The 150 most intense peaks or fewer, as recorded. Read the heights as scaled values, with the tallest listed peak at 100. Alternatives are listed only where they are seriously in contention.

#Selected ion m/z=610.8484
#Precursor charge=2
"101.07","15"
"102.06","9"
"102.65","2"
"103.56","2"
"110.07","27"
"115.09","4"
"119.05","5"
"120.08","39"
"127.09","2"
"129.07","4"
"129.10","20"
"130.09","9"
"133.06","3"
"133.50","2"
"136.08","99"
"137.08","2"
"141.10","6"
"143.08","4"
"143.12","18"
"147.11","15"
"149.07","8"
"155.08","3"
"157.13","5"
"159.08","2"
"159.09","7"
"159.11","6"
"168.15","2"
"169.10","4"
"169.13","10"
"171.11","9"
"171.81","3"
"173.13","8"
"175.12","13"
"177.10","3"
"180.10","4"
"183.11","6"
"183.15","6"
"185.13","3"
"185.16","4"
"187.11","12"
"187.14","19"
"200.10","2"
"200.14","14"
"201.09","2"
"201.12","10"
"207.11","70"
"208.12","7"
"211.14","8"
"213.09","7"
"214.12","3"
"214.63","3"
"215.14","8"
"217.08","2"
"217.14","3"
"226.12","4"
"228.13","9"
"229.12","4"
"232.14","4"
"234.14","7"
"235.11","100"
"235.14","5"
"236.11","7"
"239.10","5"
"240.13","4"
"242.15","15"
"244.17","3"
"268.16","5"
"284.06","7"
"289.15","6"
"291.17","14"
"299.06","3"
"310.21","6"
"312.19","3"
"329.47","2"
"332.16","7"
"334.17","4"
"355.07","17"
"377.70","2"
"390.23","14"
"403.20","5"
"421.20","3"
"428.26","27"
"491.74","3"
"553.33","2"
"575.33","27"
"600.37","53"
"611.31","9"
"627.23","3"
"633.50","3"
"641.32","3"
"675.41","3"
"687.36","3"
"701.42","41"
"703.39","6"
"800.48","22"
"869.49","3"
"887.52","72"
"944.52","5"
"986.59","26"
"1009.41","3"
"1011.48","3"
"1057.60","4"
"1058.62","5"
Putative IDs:
#1 YAVSVTPLVGSK	99%
Monoisotopic mass: 1219.6812 Da; Precursor mass error: +0.8 ppm; Backbone bonds with an ion: 9 of 11; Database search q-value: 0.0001; Protein: Collagen alpha-1(VII) chain isoform X1 (col7a1, A0AC58JVF0); Organism: Danio rerio; Measured neutral mass: 1219.682 Da
Peak identities: 129.10 = y1-H2O | 130.09 = y1-NH3 | 136.08 = Imm-Y | 137.08 = Imm-Y 13C | 143.12 = int. AV-CO | 147.11 = y1 | 159.11 = int. VS-CO | 169.10 = int. VS-H2O | 171.11 = int. AV | 173.13 = int. VT-CO | 183.11 = int. VT-H2O | 183.15 = int. PL-CO | 187.11 = int. VS | 201.12 = int. VT | 207.11 = a2 | 208.12 = a2 13C | 211.14 = int. PL | 234.14 = y2 | 235.11 = b2 | 236.11 = b2 13C | 291.17 = y3 | 310.21 = int. PLV | 312.19 = int. TPL | 334.17 = b3 | 390.23 = y4 | 403.20 = b4-H2O | 421.20 = b4 | 600.37 = y6 | 701.42 = y7 | 800.48 = y8 | 887.52 = y9 | 986.59 = y10

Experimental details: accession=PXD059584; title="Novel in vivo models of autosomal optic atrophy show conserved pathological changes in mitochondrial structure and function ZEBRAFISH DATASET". The sample derives from Danio rerio. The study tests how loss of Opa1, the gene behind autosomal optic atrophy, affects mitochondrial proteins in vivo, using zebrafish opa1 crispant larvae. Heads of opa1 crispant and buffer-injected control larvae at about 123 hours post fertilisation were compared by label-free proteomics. Experimental condition: material: larval heads. Digested with trypsin. Run on Q Exactive. Fragment peaks have been charge-reduced to 1+ wherever their charge could be determined.